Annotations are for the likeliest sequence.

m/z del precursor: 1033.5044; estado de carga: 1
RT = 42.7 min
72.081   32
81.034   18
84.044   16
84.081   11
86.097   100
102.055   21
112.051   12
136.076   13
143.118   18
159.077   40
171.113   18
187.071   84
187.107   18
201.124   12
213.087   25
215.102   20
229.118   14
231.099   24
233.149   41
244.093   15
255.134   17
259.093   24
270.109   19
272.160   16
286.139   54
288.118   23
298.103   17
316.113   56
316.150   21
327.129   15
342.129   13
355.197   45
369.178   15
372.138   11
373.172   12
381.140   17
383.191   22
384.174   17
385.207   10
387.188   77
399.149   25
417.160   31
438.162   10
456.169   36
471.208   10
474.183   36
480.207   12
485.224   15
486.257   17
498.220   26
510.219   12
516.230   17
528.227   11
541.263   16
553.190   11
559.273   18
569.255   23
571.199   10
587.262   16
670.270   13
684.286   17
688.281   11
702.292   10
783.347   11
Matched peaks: y2 (233.15); b2 (187.07); b3 (316.11); b4 (417.16); b5 (474.18); b6 (587.26); b7 (702.29); b5-H2O (456.17); b6-H2O (569.26); b7-H2O (684.29); b8-H2O (783.35); a2 (159.08); a3 (288.12); a6 (559.27); TGI internal (272.16); GID internal (286.14); DVT internal (316.15); GIDV internal (385.21); TGID internal (387.19); imm. V (72.08); imm. E-H2O (84.04); imm. L/I (86.10); imm. E (102.06)
Candidate sequences:
  GEETGIDVTL	0.99
Modifications: none
Formula: C43H72N10O19
Mass error: -0.4 ppm
Backbone bonds with an ion: 7 of 9
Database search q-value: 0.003
Species: Homo sapiens
Measured neutral mass: 1032.497 Da
Residues whose order the peaks leave open: G1-E2, T9-L10

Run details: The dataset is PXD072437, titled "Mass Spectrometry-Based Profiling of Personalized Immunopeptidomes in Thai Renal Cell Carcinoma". The sample comes from Homo sapiens. The sample: material: kidney tumour tissue; clinical group: renal cell carcinoma; extract: HLA class I immunopeptides (W6/32 immunoprecipitation); fraction: 3. Was there a digestion step? No, the peptides were measured without protease treatment. For these measurements the instrument was Q Exactive HF.